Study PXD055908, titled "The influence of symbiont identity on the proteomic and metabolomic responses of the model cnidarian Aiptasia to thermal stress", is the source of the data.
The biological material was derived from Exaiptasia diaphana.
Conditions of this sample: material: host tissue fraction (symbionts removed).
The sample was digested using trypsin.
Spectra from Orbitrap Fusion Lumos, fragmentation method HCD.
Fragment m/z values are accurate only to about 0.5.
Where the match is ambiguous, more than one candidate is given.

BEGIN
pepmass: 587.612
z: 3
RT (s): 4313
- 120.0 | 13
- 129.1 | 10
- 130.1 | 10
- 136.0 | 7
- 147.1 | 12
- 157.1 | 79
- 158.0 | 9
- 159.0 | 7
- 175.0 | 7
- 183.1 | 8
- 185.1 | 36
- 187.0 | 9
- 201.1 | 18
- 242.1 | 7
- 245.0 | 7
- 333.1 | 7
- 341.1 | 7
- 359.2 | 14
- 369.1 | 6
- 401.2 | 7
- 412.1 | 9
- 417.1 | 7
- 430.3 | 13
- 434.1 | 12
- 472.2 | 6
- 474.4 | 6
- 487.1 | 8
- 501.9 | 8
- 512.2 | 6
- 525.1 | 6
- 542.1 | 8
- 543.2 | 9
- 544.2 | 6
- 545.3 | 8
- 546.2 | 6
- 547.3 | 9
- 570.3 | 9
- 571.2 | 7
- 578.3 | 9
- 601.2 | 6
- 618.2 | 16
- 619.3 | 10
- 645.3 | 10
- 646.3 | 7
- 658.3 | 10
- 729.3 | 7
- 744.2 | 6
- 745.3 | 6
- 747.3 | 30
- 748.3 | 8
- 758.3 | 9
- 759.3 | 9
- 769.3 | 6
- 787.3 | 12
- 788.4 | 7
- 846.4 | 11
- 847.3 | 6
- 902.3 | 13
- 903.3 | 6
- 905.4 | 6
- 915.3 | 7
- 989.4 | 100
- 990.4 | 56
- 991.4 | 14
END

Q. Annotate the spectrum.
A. 147.1 = y1; 434.1 = y4; 547.3 = y5; 618.2 = y6; 747.3 = y7; 846.4 = y8; 759.3 = y14(2+); 359.2 = b3; 543.2 = b5; 915.3 = b8; 129.1 = y1-18; 417.1 = y4-17; 729.3 = y7-18; 341.1 = b3-18; 412.1 = b4-18; 525.1 = b5-18; 769.3 = b7-17; 758.3 = a7; 748.3 = y7 13C; 847.3 = y8 13C

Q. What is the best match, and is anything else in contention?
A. ENDALQDEVEALSAEK
Estimated probability: 99%

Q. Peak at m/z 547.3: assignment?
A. m/z 547.3 is labelled y5, which refers to the last 5 residues (LSAEK), charge 1+.

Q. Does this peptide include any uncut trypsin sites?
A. No, none.